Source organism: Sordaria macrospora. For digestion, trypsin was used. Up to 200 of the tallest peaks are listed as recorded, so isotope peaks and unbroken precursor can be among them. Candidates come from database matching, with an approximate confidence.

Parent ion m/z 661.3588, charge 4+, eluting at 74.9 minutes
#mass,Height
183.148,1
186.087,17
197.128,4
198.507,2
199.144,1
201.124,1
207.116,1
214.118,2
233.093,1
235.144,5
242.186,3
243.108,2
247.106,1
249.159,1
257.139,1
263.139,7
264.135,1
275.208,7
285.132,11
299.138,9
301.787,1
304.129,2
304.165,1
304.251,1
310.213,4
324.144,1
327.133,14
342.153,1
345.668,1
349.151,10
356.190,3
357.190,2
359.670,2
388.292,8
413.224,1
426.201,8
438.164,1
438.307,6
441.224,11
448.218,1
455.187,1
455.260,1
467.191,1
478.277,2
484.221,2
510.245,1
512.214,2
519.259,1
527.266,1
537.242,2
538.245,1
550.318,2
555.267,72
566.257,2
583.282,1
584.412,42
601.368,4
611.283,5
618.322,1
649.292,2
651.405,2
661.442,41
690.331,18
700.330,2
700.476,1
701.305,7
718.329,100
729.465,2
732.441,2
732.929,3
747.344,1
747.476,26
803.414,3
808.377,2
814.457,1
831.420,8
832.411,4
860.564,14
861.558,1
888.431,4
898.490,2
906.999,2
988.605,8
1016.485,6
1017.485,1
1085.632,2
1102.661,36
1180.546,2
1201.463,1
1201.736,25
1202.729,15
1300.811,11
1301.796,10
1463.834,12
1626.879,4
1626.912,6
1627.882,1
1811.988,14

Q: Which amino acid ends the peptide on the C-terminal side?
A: K, lysine.

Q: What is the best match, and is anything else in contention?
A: HFGVNYLGQYYVVNQLYPVLKK
Confidence: 99%

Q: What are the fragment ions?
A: 186.09 [internal-GQ], 197.13 [internal-PV], 199.14 [internal-VV], 214.12 [internal-VN], 235.14 [internal-YV-CO], 242.19 [internal-LK], 243.11 [internal-NQ], 257.14 [a2], 263.14 [internal-YV], 275.21 [y2], 285.13 [b2], 299.14 [internal-YY-CO], 304.17 [internal-FGV], 310.21 [internal-PVL], 324.14 [b3-H2O], 327.13 [internal-YY], 342.15 [b3], 349.15 [internal-GQY], 356.19 [internal-NQL], 359.67 [b6²⁺], 388.29 [y3], 426.20 [internal-YYV], 438.31 [internal-PVLK], 441.22 [b4], 448.22 [internal-NYLG], 455.26 [internal-VNQL], 512.21 [internal-GQYY], 519.26 [internal-NQLY], 555.27 [b5], 584.41 [y5], 601.37 [y10²⁺], 690.33 [a6], 700.33 [b6-H2O], 701.31 [b6-NH3], 718.33 [b6], 732.44 [y12²⁺], 747.48 [y6], 803.41 [a7], 831.42 [b7], 860.56 [y7], 888.43 [b8], 988.61 [y8], 1016.49 [b9], 1017.49 [b9 iso1], 1085.63 [y9-NH3], 1102.66 [y9], 1201.74 [y10], 1202.73 [y10 iso1], 1300.81 [y11], 1463.83 [y12], 1626.91 [y13], 1811.99 [y15]

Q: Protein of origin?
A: Uncharacterized protein (SMACR_03183, A0A8S8ZYU0), residues 127 to 148.

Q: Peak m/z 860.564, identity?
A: Ion: y7. m/z: 860.564. Corresponds to the last 7 residues (LYPVLKK), charge 1+.